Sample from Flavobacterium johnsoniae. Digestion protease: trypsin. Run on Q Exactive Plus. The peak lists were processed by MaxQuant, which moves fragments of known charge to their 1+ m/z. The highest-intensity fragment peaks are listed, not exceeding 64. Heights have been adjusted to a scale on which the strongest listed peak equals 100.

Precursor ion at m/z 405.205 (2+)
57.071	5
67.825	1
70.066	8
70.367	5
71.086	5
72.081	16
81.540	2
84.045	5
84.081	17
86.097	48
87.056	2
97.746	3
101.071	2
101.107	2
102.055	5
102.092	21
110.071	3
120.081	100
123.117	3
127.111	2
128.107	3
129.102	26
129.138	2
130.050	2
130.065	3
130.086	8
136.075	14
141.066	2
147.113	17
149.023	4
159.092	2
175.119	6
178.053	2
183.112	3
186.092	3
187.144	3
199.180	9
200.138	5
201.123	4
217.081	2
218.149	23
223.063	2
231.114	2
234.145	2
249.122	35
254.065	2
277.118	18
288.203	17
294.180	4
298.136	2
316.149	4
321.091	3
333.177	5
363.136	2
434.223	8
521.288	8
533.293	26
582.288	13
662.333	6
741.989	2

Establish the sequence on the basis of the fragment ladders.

The precursor has m/z 405.205 and charge 2+, which gives a neutral mass of 808.395 Da.

The y ladder begins at 19.018 (water plus a proton) and is read from the C-terminus:
y1 147.113: +128.095 = K
y2 218.149: +71.036 = A
y3 333.177: +115.028 = D
y4 434.223: +101.046 = T
y5 533.293: +99.070 = V
y6 662.333: +129.040 = E
Delta (MH+ - last y): 147.07 = F

Result: FEVTDAK, 808.397 Da (calculated).

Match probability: 0.99
Explained peaks: 72.081 is imm. V, 84.045 is imm. E-H2O, 84.081 is imm. K-NH3, 101.107 is imm. K, 102.055 is imm. E, 120.081 is imm. F, 129.102 is y1-H2O, 130.086 is y1-NH3, 147.113 is y1, 200.138 is y2-H2O, 201.123 is y2-NH3, 217.081 is int(TD), 218.149 is y2, 249.122 is a2, 277.118 is b2, 316.149 is y3-NH3, 333.177 is y3, 434.223 is y4, 533.293 is y5, 662.333 is y6